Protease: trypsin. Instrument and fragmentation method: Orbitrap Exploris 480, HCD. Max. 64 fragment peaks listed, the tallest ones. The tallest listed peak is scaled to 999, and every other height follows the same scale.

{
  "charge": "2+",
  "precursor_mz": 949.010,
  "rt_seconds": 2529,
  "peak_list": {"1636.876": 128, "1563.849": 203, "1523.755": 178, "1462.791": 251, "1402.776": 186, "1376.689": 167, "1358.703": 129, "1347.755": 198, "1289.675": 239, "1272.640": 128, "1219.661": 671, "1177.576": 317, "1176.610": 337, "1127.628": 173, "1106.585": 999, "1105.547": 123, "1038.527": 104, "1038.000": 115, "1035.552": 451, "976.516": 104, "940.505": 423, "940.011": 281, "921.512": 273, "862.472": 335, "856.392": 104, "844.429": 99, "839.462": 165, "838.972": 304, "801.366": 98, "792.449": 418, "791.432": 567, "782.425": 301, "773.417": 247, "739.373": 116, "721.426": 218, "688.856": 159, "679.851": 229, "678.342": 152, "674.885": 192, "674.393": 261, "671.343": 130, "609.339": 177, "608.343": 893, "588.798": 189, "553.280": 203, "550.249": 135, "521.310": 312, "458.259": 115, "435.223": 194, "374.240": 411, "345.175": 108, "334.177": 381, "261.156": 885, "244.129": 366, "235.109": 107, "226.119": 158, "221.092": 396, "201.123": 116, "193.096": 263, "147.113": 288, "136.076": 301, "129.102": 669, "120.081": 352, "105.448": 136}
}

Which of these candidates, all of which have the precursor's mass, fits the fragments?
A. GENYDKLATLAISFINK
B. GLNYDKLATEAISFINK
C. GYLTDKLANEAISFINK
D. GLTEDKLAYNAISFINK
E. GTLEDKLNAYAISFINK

Option: C; peptide: GYLTDKLANEAISFINK. Per candidate, the matched b and y ions number 16 for A, 18 for B, 34 for C, 16 for D and 16 for E.

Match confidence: 99%
Assignments: y1 = 147.113 | y2 = 261.156 | y3 = 374.240 | y4 = 521.310 | y5 = 608.343 | y6 = 721.426 | y7 = 792.449 | y8 = 921.512 | y9 = 1035.552 | y10 = 1106.585 | y11 = 1219.661 | y12 = 1347.755 | y12++ = 674.393 | y13 = 1462.791 | y14 = 1563.849 | y14++ = 782.425 | y15++ = 838.972 | b2 = 221.092 | b3 = 334.177 | b4 = 435.223 | b5 = 550.249 | b6 = 678.342 | b7 = 791.432 | b8 = 862.472 | b9 = 976.516 | b10 = 1105.547 | b10++ = 553.280 | b11 = 1176.610 | b11++ = 588.798 | b12 = 1289.675 | b13 = 1376.689 | b13++ = 688.856 | b14 = 1523.755 | b15 = 1636.876 | y1-H2O = 129.102 | y2-NH3 = 244.129 | b7-H2O = 773.417 | b12-NH3 = 1272.640 | b13-H2O = 1358.703 | b13-H2O++ = 679.851 | a2 = 193.096 | parent-H2O++ = 940.011 | parent-NH3++ = 940.505 | internal IS = 201.123 | internal SF = 235.109 | internal TDK = 345.175 | internal LTDK = 458.259 | Imm-F = 120.081 | Imm-Y = 136.076